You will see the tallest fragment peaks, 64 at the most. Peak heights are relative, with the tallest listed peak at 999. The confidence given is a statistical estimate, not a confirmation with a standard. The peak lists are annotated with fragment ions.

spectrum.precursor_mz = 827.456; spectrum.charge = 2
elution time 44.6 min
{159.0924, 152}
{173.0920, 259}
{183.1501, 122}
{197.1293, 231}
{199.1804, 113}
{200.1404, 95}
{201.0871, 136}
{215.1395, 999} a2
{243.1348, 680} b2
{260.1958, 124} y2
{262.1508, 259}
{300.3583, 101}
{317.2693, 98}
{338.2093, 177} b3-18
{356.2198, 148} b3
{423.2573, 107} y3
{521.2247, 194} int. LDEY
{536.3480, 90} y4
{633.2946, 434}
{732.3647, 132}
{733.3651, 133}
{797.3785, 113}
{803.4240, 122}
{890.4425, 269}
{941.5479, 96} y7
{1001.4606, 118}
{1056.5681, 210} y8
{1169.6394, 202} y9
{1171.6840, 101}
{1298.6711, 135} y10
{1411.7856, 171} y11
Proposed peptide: EILELDEYILYLK, high
Calculated monoisotopic mass: 1652.8913 Da
Share of listed intensity explained: 53%
Bond coverage: 8 of 12
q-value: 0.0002

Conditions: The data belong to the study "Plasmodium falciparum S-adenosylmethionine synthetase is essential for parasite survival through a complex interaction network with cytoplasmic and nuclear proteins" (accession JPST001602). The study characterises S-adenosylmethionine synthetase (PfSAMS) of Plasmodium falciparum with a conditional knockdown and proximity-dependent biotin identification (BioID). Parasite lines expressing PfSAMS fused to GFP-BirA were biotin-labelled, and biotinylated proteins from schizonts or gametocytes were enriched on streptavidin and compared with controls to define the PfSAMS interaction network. Experimental condition: organism: Plasmodium falciparum; strain: NF54; extract: streptavidin pull-down of biotinylated proteins; method: nanoLC-MS/MS Orbitrap Exploris 480 DDA positive mode. The digest was prepared with trypsin. Fragmentation by HCD.